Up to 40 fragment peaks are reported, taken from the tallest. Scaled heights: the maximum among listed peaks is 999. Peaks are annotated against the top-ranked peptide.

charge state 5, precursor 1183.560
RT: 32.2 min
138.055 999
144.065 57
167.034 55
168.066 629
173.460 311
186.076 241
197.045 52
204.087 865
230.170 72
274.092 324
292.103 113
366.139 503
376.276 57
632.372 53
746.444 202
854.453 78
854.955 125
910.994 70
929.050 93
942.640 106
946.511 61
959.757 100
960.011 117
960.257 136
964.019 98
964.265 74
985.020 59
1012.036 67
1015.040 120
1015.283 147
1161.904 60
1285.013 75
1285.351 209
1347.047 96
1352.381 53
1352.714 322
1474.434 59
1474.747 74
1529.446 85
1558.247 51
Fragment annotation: 376.276 y(1) | 746.444 y(4) | 632.372 y(6)^2+ | 854.453 y(9)^2+ | 910.994 y(10)^2+ | 946.511 y(11)^2+ | 1012.036 y(12)^2+ | 942.640 b(4) | 138.055 oxonium HexNAc fragment | 144.065 oxonium HexNAc fragment | 168.066 oxonium HexNAc-2H2O | 186.076 oxonium HexNAc-H2O | 204.087 oxonium HexNAc | 366.139 oxonium HexHexNAc | 964.019 Y0^4+ | 1285.013 Y0^3+ | 1352.714 Y1^3+ | 1474.434 Y3^3+ | 230.170 tag ion | 854.955 y(9)^2+ isotope | 964.265 Y0^4+ isotope | 1285.351 Y0^3+ isotope
Putative peptide: (tmt)-LK(tmt)ELPGVC(cam)NETMMALWEEC(cam)K(tmt)PC(cam)LK(tmt) plus an N-glycan near 2061 Da; its composition is open [0.90]

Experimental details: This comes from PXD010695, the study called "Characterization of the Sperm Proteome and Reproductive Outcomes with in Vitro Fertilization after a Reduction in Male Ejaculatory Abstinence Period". Organism of origin: Homo sapiens. Cleavage enzyme: trypsin. Which instrument and fragmentation? Orbitrap Fusion and HCD.